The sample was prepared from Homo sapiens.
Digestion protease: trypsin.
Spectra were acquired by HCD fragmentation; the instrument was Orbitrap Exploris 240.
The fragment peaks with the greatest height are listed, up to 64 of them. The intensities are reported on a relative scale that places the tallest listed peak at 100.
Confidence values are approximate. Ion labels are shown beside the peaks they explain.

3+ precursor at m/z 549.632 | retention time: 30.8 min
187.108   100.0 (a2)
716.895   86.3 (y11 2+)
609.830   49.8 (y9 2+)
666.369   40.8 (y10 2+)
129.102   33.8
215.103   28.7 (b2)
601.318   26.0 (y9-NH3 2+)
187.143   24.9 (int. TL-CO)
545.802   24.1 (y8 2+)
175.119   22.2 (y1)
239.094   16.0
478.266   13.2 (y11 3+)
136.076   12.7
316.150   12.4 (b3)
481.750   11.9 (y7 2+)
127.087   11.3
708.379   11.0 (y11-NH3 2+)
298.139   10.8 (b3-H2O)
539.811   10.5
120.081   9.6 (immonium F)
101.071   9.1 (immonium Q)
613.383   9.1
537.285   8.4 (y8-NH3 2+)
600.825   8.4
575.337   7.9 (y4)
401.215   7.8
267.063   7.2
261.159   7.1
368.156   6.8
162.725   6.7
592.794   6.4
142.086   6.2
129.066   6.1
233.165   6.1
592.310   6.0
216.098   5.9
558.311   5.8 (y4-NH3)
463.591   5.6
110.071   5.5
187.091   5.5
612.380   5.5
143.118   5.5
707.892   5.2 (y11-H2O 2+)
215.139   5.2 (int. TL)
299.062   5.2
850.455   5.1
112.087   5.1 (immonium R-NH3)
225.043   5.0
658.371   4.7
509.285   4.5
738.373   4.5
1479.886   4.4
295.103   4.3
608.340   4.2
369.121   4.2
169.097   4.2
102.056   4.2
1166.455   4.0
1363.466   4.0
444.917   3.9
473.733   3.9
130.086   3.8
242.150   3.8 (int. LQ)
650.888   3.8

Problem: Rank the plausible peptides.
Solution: DVTLQKQC(+57.02)VPFRR, 99%